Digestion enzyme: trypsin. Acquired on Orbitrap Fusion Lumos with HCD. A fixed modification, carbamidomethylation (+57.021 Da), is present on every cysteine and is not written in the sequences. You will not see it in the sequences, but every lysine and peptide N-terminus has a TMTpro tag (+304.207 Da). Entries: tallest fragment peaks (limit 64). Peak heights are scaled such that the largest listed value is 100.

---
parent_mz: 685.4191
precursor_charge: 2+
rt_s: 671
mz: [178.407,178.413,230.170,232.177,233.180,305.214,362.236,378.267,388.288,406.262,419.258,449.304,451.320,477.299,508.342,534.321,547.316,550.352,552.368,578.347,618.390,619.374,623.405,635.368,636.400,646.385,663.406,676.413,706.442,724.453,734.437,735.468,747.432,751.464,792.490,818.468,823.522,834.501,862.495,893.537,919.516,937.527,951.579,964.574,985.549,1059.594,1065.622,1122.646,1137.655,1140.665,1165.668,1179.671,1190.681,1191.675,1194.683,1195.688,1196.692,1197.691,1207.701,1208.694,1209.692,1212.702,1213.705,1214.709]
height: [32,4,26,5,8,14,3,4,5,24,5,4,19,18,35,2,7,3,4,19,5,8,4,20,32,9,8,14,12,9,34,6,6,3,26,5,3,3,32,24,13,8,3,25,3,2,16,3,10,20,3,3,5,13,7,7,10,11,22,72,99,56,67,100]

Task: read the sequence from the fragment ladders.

With m/z 685.4191 and charge 2+, the precursor has a neutral mass of 1368.824 Da.

y-ion ladder, read starting at the C-terminus, from H2O plus a proton (19.018):
y1 451.320: +432.302 = K(+304.21)
y2 508.342: +57.022 = G
y3 636.400: +128.058 = Q
y4 735.468: +99.068 = V
y5 792.490: +57.022 = G
y6 893.537: +101.047 = T
y7 964.574: +71.037 = A
The whole peptide (MH+) lies 405.26 above the last y ion, matching T with the terminal +304.21

The b series is read from the N-terminus and starts from a proton (1.007):
b1 406.262: +405.255 = T with the terminal +304.21
b2 477.299: +71.037 = A
b3 578.347: +101.048 = T
b4 635.368: +57.021 = G
b5 734.437: +99.069 = V
b6 862.495: +128.058 = Q
b7 919.516: +57.021 = G
MH+ less water exceeds the last b ion by 432.30, corresponding to K(+304.21)

Matched peptide: TATGVQGK. Calculated mass: 1368.822 Da.

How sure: secure
Peak labels: 451.320 is y1, 508.342 is y2, 636.400 is y3, 735.468 is y4, 792.490 is y5, 893.537 is y6, 964.574 is y7, 406.262 is b1, 477.299 is b2, 578.347 is b3, 635.368 is b4, 734.437 is b5, 862.495 is b6, 919.516 is b7, 618.390 is y3-18, 619.374 is y3-17, 378.267 is a1, 449.304 is a2, 550.352 is a3, 706.442 is a5, 834.501 is a6, 676.413 is precursor-18^2, 305.214 is intact tag